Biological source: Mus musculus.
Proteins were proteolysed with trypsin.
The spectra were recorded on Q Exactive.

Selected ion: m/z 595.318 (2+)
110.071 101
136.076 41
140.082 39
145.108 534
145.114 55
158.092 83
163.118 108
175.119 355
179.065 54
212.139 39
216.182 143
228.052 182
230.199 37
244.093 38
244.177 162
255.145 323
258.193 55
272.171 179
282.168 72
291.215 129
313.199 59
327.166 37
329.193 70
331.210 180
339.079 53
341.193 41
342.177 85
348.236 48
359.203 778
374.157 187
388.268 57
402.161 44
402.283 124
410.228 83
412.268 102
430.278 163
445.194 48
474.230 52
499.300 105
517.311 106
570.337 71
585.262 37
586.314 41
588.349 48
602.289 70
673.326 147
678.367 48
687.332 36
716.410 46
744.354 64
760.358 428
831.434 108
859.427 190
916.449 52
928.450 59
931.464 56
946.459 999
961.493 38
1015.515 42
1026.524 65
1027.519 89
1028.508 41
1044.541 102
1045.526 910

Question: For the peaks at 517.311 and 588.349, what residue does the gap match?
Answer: Gap: 71.038 | Match: alanine (A) | Residue mass: 71.037

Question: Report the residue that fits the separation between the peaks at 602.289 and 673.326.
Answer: The peaks are 71.037 apart, matching alanine (A) with residue mass 71.037.

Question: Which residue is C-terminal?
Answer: Arginine, written R.

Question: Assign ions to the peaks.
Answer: y1 at 175.119 | y2 at 272.171 | y3 at 359.203 | y4 at 474.230 | y5 at 602.289 | y6 at 673.326 | y7 at 760.358 | y8 at 859.427 | y9 at 946.459 | b1 at 244.177 | b2 at 331.210 | b3 at 430.278 | b4 at 517.311 | b5 at 588.349 | b6 at 716.410 | b7 at 831.434 | b9 at 1015.515 | y1-NH3 at 158.092 | y2-NH3 at 255.145 | y3-H2O at 341.193 | y3-NH3 at 342.177 | y5-NH3 at 585.262 | y9-H2O at 928.450 | b2-H2O at 313.199 | b3-H2O at 412.268 | b4-H2O at 499.300 | b5-H2O at 570.337 | a1 at 216.182 | a3 at 402.283 | precursor-H2O(2+) at 586.314 | internal QD at 244.093 | internal SAQD at 402.161 | cleaved tag at 145.108

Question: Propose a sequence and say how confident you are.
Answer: [iTRAQ4plex]-VSVSAQDSPR [99%]